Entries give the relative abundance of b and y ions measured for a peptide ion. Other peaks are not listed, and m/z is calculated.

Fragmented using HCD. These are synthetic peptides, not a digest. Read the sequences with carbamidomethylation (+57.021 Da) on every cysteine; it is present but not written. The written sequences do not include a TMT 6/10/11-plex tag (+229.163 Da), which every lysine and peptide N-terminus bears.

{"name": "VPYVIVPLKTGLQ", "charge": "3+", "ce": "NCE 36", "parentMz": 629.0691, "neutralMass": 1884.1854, "mz_values": [147.076, 260.160, 317.182, 329.239, 418.230, 426.291, 493.316, 542.850, 589.355, 688.423, 734.489, 775.488, 801.507, 813.523, 870.065, 888.572, 900.576, 985.624, 1084.693], "intensity_values": [18, 7, 1, 38, 4, 2, 31, 2, 31, 100, 5, 13, 63, 3, 1, 7, 11, 85, 4], "ann": ["y1", "y2", "y3", "b1", "y4", "b2", "y7²⁺", "y8²⁺", "b3", "b4", "b9²⁺", "y5", "b5", "b11²⁺", "b12²⁺", "y6", "b6", "y7", "y8"]}

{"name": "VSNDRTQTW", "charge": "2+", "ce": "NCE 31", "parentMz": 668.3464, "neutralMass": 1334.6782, "mz_values": [205.097, 306.145, 329.239, 401.224, 416.271, 451.748, 515.778, 530.314, 566.301, 645.341, 691.352, 801.442, 806.379, 902.489, 920.422, 1007.454], "intensity_values": [31, 28, 39, 28, 11, 12, 29, 18, 53, 98, 85, 5, 10, 5, 13, 100], "ann": ["y1", "y2", "b1", "b5²⁺", "b2", "b6²⁺", "b7²⁺", "b3", "b8²⁺", "b4", "y5", "b5", "y6", "b6", "y7", "y8"]}

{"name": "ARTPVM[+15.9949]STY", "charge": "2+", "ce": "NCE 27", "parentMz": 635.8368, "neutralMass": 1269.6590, "mz_values": [182.081, 283.129, 370.161, 377.742, 451.260, 457.308, 494.776, 517.196, 545.300, 558.356, 713.317, 754.477, 901.513, 970.466, 988.545], "intensity_values": [24, 29, 8, 13, 24, 10, 23, 7, 100, 9, 12, 20, 15, 4, 7], "ann": ["y1", "y2", "y3", "b5²⁺", "b6²⁺", "b2", "b7²⁺", "y4", "b8²⁺", "b3", "y6", "b5", "b6", "y8", "b7"]}

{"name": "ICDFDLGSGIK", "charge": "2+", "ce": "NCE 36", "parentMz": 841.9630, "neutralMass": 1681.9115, "mz_values": [343.254, 376.276, 489.360, 503.285, 533.311, 546.381, 618.312, 633.413, 690.435, 765.380, 803.519, 880.407, 918.546, 993.491, 1050.513, 1065.614, 1137.545, 1180.641, 1194.566, 1307.650, 1340.672], "intensity_values": [54, 75, 12, 18, 2, 26, 94, 21, 44, 13, 72, 100, 18, 23, 14, 38, 12, 12, 18, 14, 31], "ann": ["b1", "y1", "y2", "b2", "y8²⁺", "y3", "b3", "y4", "y5", "b4", "y6", "b5", "y7", "b6", "b7", "y8", "b8", "y9", "b9", "b10", "y10"]}

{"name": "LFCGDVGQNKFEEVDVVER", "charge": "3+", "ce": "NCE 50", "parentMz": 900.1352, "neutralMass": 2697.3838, "mz_values": [175.119, 304.162, 343.254, 403.230, 490.323, 502.298, 617.325, 650.353, 707.375, 716.394, 789.429, 822.402, 845.436, 921.470, 974.479, 978.492, 996.515, 1106.550, 1121.547, 1220.593], "intensity_values": [100, 14, 75, 10, 28, 62, 5, 12, 8, 7, 1, 79, 7, 8, 4, 8, 1, 3, 4, 3], "ann": ["y1", "y2", "b1", "y3", "b2", "y4", "y5", "b3", "b4", "y6", "b10²⁺", "b5", "y7", "b6", "y8", "b7", "y15²⁺", "b8", "y9", "b9"]}

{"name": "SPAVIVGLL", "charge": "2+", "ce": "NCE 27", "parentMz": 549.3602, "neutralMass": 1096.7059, "mz_values": [132.102, 245.186, 302.207, 317.202, 401.276, 485.292, 584.361, 697.445, 796.513, 853.534, 966.619], "intensity_values": [5, 16, 7, 2, 9, 3, 52, 81, 33, 100, 5], "ann": ["y1", "y2", "y3", "b1", "y4", "b3", "b4", "b5", "b6", "b7", "b8"]}

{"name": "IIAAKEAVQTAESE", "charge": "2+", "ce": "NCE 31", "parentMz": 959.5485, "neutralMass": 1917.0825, "mz_values": [235.092, 343.254, 456.338, 527.375, 578.379, 598.413, 627.913, 691.942, 742.466, 777.985, 842.506, 886.022, 1084.713, 1155.750, 1254.819, 1483.925, 1575.843], "intensity_values": [6, 41, 18, 13, 26, 6, 55, 58, 57, 42, 100, 34, 7, 11, 14, 7, 11], "ann": ["y2", "b1", "b2", "b3", "b7²⁺", "b4", "b8²⁺", "b9²⁺", "b10²⁺", "b11²⁺", "b12²⁺", "b13²⁺", "b6", "b7", "b8", "b10", "y13"]}

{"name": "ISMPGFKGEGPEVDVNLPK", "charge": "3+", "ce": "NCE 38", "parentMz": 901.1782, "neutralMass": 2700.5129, "mz_values": [343.254, 376.276, 430.286, 473.328, 561.327, 586.413, 610.367, 638.878, 658.380, 700.456, 703.399, 715.401, 731.910, 799.524, 844.958, 862.469, 894.492, 914.551, 920.533, 952.005, 1001.540, 1013.619, 1058.561, 1071.104, 1219.727, 1239.715, 1296.736, 1405.791, 1482.800], "intensity_values": [35, 23, 50, 100, 27, 9, 6, 3, 2, 8, 12, 7, 8, 9, 9, 6, 3, 4, 1, 18, 2, 2, 5, 2, 2, 1, 1, 2, 1], "ann": ["b1", "y1", "b2", "y2", "b3", "y3", "b7²⁺", "b8²⁺", "b4", "y4", "b9²⁺", "b5", "b10²⁺", "y5", "b12²⁺", "b6", "b13²⁺", "y6", "y13²⁺", "b14²⁺", "b15²⁺", "y7", "b16²⁺", "y16²⁺", "b7", "y9", "y10", "b9", "y12"]}

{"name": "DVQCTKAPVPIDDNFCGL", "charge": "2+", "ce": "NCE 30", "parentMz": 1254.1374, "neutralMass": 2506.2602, "mz_values": [345.197, 349.154, 444.266, 496.222, 572.324, 610.265, 729.413, 732.355, 777.939, 833.402, 834.481, 840.319, 891.995, 949.508, 1006.530, 1050.456, 1080.064, 1160.079, 1188.590, 1190.660, 1246.577, 1261.698, 1317.614, 1358.750, 1457.819, 1667.955, 1674.872, 1775.920, 1782.982], "intensity_values": [19, 13, 11, 3, 13, 2, 100, 7, 5, 8, 31, 2, 71, 67, 41, 59, 35, 28, 15, 30, 12, 46, 6, 5, 55, 2, 3, 2, 2], "ann": ["b1", "y3", "b2", "y4", "b3", "y5", "b9²⁺", "b4", "b10²⁺", "b5", "b11²⁺", "y7", "b12²⁺", "b13²⁺", "b14²⁺", "y9", "b15²⁺", "b16²⁺", "b17²⁺", "b6", "y11", "b7", "y12", "b8", "b9", "b11", "y13", "y14", "b12"]}